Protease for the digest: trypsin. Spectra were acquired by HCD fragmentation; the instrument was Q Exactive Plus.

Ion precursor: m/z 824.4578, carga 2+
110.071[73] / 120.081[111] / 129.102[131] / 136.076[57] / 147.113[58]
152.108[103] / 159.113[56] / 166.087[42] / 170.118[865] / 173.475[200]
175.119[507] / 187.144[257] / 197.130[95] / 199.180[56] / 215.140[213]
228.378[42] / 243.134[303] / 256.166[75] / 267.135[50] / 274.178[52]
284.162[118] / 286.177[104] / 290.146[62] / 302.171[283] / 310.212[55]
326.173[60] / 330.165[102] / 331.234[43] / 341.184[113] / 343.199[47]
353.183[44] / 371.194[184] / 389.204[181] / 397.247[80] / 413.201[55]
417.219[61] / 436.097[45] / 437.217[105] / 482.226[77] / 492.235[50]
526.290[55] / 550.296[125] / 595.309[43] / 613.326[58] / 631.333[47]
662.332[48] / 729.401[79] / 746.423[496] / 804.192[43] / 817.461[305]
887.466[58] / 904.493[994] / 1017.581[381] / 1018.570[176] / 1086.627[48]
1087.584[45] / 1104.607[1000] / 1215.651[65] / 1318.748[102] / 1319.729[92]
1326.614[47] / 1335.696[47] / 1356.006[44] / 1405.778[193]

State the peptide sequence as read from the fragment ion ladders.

The precursor m/z of 824.4578 at charge 2+ translates to a neutral mass of 1646.901 Da.

y series, read from the C-terminus, starting from water plus a proton (19.018):
y1 175.119: +156.101 = R
y2 290.146: +115.027 = D
y3 437.217: +147.071 = F
y4 550.296: +113.079 = L/I
y6 746.423: +196.127 = a gap that could be P + V
y7 817.461: +71.038 = A
y8 904.493: +87.032 = S
y9 1017.581: +113.088 = L/I
y10 1104.607: +87.026 = S
y? 1318.748: +214.141 = a gap that could be L/I + T
y? 1405.778: +87.030 = S
Subtracting the last y ion from MH+: 242.13 = a gap that could be E + L/I, or K + N

b ladder (N-terminus first), start = proton (1.007):
b2 243.134: +242.127 = a gap that could be E + L/I, or K + N
b3 330.165: +87.031 = S
b? 631.333: +301.168 = a gap that this step does not resolve

Sequence with mass gaps: {242.127}S{214.141}SLSA{196.127}LFDR. Any L could be I.

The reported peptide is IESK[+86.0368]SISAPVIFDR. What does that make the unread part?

242.127 Da is IE, whose residues add up to 242.127.
214.141 Da is K[+86.0368], whose residues add up to 214.132.
196.127 Da is PV, whose residues add up to 196.121.
Whole peptide: calculated 1646.888 Da, measured 1646.901.

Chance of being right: 0.90
Assigned peaks: immonium F = 120.081, y1 = 175.119, PV internal = 197.130, a2 = 215.140, b2 = 243.134, y2 = 290.146, a3 = 302.171, PVI internal = 310.212, b3 = 330.165, SK[+86.0368]S-H2O internal = 371.194, SK[+86.0368]S internal = 389.204, y3 = 437.217, b4-H2O = 526.290, y4 = 550.296, b5-H2O = 613.326, b5 = 631.333, y6-NH3 = 729.401, y6 = 746.423, y7 = 817.461, y8-NH3 = 887.466, y8 = 904.493, y9 = 1017.581, y10-NH3 = 1087.584, y10 = 1104.607, y11 = 1318.748, y12 = 1405.778